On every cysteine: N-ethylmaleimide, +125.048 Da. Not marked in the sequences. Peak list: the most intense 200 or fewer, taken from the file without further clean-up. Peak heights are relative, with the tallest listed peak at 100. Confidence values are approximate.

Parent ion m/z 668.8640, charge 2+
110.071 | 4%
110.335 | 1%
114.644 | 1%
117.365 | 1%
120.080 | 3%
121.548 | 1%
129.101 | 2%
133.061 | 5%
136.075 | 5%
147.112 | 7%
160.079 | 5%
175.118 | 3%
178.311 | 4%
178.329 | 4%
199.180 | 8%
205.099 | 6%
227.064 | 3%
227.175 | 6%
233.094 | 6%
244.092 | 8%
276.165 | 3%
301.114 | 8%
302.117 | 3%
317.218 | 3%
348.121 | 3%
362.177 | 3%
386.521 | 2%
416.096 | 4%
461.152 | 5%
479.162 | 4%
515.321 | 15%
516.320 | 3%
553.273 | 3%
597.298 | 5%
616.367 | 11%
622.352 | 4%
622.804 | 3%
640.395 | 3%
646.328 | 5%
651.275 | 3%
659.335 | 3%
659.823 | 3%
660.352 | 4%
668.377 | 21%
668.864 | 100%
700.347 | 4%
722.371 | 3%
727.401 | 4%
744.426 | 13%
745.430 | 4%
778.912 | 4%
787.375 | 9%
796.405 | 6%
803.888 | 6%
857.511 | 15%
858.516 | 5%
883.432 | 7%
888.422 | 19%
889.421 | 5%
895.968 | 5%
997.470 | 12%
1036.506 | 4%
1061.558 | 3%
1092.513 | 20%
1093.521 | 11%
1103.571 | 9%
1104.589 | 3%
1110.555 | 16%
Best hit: LILNSAQSSFTR (99%)
Modified residues: none
Theoretical neutral mass: 1335.7147 Da
Mass error: -0.9 ppm
Matched intensity: 36%
Cleavages seen: 7 of 11
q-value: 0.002
Residues whose order the peaks leave open: A6-Q7, S8-F10
Peak identities: Imm-F = 120.080, y1 = 175.118, a2 = 199.180, b2 = 227.175, y2 = 276.165, y5 = 597.298, precursor-NH3++ = 660.352, precursor++ = 668.864, y7 = 796.405, y8 = 883.432, y9 = 997.470, b10 = 1061.558, y10 = 1110.555

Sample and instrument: The study covers Yarrowia lipolytica and Rhodotorula toruloides. The sample: strain: IFO0880; material: cells; method: label-free data-dependent acquisition, Orbitrap Fusion Lumos. Digestion enzyme: trypsin. The data were collected using HCD fragmentation.